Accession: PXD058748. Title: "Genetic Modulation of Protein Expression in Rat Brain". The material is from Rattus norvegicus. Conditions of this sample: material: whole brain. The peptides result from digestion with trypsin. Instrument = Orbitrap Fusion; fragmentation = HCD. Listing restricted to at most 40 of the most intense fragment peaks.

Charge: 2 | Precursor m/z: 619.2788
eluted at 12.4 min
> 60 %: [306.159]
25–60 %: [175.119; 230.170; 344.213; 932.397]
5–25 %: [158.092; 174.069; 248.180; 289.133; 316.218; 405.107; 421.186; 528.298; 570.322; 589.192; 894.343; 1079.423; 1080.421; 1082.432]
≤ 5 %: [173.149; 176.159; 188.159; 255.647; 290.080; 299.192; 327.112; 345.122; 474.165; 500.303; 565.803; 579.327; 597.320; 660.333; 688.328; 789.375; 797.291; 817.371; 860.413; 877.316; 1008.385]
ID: [+229.1629]-NPSC[+57.0215]EDMR
Confidence: 99%
Other contenders: none
Share of listed intensity explained: 81%
Bonds covered: 7 of 7
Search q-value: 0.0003
Source protein: RNA methyltransferase (Mepce, G3V656)
Position in protein: 397-404
Peak identities: y1 +R = 175.119 | y2 +M = 306.159 | y3 +D = 421.186 | y6 +SC[+57.0215]E = 797.291 | y7 +P = 894.343 | b1 +[+229.1629]-N = 344.213 | b3 +PS = 528.298 | b4 +C[+57.0215] = 688.328 | b5 +E = 817.371 | b6 +D = 932.397 | y1-NH3 = 158.092 | y2-NH3 = 289.133 | y7-NH3 = 877.316 | a1 = 316.218 | a3 = 500.303 | a4 = 660.333 | a5 = 789.375 | internal-C[+57.0215]E = 290.080 | internal-PSC[+57.0215]-H2O = 327.112 | internal-PSC[+57.0215] = 345.122 | internal-C[+57.0215]ED = 405.107 | internal-PSC[+57.0215]E = 474.165 | internal-PSC[+57.0215]ED = 589.192 | cleaved tag = 230.170